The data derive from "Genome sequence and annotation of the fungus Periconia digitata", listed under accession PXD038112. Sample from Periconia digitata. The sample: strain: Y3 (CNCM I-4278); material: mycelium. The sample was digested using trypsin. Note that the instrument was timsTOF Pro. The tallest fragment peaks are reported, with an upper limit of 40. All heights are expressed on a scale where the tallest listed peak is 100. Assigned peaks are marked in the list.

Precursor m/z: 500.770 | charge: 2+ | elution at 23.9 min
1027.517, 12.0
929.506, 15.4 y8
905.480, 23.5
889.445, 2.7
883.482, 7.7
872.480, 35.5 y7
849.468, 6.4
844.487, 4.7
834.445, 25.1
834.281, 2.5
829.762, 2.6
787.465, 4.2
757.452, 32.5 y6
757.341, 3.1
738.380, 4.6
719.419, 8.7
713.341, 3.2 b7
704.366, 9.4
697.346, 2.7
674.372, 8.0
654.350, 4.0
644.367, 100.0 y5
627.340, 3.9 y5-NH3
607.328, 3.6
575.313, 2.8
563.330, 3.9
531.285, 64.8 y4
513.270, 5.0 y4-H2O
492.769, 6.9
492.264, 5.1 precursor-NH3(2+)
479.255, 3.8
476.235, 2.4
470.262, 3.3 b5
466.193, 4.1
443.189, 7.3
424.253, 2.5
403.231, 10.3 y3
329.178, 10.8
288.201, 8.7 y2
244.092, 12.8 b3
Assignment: AGDLIQDIR
Conf.: 99%
Calculated mass: 999.5349 Da
Explained intensity: 63%
Source protein: 4-aminobutyrate aminotransferase (PDIGIT_LOCUS5116, A0A9W4UD32)
Location: 390-398
Protein's organism: Periconia digitata